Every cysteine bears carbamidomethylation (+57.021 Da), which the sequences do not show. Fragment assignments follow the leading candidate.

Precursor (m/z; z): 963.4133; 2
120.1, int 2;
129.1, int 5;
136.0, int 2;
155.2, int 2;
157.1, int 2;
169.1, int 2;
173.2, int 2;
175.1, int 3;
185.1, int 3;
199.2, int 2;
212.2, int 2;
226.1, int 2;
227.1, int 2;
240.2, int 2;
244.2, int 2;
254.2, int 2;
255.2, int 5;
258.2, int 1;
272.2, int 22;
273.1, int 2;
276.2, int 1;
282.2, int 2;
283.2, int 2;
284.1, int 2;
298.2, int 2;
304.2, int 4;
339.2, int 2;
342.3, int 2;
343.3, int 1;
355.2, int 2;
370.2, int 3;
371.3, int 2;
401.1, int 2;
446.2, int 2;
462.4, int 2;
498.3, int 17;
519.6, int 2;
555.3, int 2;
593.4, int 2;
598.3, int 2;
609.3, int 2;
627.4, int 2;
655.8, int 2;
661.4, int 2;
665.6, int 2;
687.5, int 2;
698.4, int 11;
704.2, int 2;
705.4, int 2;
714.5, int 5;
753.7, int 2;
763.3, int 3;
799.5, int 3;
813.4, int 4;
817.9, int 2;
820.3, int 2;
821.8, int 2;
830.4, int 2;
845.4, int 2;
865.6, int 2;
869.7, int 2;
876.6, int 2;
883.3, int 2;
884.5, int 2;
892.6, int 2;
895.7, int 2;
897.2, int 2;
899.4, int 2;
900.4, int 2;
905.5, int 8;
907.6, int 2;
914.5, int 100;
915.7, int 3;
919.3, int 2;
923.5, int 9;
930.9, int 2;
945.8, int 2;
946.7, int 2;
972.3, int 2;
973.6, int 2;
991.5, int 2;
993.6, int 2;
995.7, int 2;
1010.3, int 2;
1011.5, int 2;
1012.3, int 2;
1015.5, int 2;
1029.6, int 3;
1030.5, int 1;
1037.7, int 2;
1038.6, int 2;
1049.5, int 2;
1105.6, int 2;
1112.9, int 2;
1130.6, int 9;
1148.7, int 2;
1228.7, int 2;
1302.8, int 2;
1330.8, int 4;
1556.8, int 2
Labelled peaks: no assignments
Best hit: unassigned

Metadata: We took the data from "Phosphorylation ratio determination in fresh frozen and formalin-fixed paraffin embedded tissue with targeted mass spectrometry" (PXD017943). Sample species: Homo sapiens. Conditions of this sample: material: formalin-fixed paraffin-embedded brain tissue; clinical group: glioblastoma multiforme. What were the spectra measured on? Orbitrap Fusion Lumos. Low-resolution MS/MS; allow 0.5 m/z on fragment masses.